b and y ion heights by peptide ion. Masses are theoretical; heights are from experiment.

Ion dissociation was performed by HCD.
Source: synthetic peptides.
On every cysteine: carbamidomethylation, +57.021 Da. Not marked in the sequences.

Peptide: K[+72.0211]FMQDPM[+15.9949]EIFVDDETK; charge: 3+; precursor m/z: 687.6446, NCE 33
147.113  45 "y1", 248.160  19 "y2", 348.192  51 "b2", 377.203  16 "y3", 410.189  28 "b6²⁺", 479.232  28 "b3",
492.230  26 "y4", 607.257  38 "y5", 706.325  86 "y6", 722.318  90 "b5", 853.394  100 "y7", 966.478  19 "y8"

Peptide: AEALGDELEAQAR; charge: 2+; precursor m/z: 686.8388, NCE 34
175.119  16 "y1", 201.087  61 "b2", 246.156  5 "y2", 272.124  52 "b3", 374.215  6 "y3", 385.208  2 "b4",
442.230  2 "b5", 445.252  18 "y4", 557.257  1 "b6", 574.294  18 "y5", 686.299  5 "b7", 687.378  24 "y6",
816.421  27 "y7", 931.448  19 "y8", 988.469  100 "y9", 999.463  1 "b10", 1101.553  29 "y10", 1172.591  16 "y11"

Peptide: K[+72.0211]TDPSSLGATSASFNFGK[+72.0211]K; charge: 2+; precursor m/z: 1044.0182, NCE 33
147.113  22 "y1", 302.171  38 "b2", 347.229  21 "y2", 404.250  44 "y3", 417.198  78 "b3", 551.319  38 "y4",
601.283  12 "b5", 665.362  46 "y5", 801.399  24 "b7", 812.430  33 "y6", 835.923  9 "y16²⁺", 899.462  50 "y7",
970.499  36 "y8", 1057.531  51 "y9", 1158.579  53 "y10", 1229.616  23 "y11", 1286.638  100 "y12", 1399.722  40 "y13",
1486.754  26 "y14", 1573.786  10 "y15", 1670.838  31 "y16"

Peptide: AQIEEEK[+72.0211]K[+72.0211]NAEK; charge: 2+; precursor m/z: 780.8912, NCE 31
147.113  13 "y1", 200.103  100 "b2", 276.155  5 "y2", 313.187  11 "b3", 347.193  5 "y3", 442.230  5 "b4",
461.235  12 "y4", 560.280  2 "y8²⁺", 571.272  2 "b5", 643.317  1 "b10²⁺", 661.352  10 "y5", 681.343  3 "y10²⁺",
700.315  5 "b6", 861.468  6 "y6", 990.510  11 "y7", 1100.547  3 "b8", 1119.553  21 "y8", 1214.590  1 "b9",
1248.595  19 "y9", 1285.627  1 "b10", 1361.679  21 "y10"

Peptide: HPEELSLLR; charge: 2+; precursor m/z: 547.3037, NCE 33
175.119  28 "y1", 235.119  36 "b2", 247.106  1 "b4²⁺", 288.203  3 "y2", 364.162  1 "b3", 401.287  4 "y3",
478.774  35 "y8²⁺", 488.319  10 "y4", 493.204  1 "b4", 601.403  15 "y5", 606.288  1 "b5", 693.320  2 "b6",
730.446  42 "y6", 806.404  2 "b7", 859.488  49 "y7", 919.488  2 "b8", 956.541  100 "y8"

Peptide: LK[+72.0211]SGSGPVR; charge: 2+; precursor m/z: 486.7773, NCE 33
175.119  7 "y1", 274.187  1 "y2", 314.207  13 "b2", 371.240  1 "y3", 401.239  3 "b3", 428.262  3 "y4",
430.235  5 "y8²⁺", 515.294  3 "y5", 572.315  15 "y6", 659.347  100 "y7", 859.463  12 "y8"

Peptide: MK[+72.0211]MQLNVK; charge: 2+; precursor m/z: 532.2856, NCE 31
147.113  48 "y1", 237.158  1 "y4²⁺", 246.181  14 "y2", 296.135  1 "b4²⁺", 332.164  63 "b2", 360.224  23 "y3",
459.233  6 "b7²⁺", 463.204  14 "b3", 466.765  13 "y7²⁺", 473.308  30 "y4", 591.263  7 "b4", 601.367  32 "y5",
704.347  5 "b5", 732.407  100 "y6", 818.390  5 "b6", 917.458  1 "b7", 932.523  28 "y7"

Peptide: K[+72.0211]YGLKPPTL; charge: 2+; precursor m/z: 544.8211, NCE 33
132.102  2 "y1", 233.150  2 "y2", 330.202  6 "y3", 364.187  8 "b2", 380.224  3 "b6²⁺", 421.208  13 "b3",
427.255  100 "y4", 428.750  3 "b7²⁺", 479.274  2 "b8²⁺", 534.292  3 "b4", 555.350  9 "y5", 662.387  2 "b5",
668.434  1 "y6", 725.456  23 "y7", 759.440  3 "b6", 888.519  10 "y8", 957.540  2 "b8"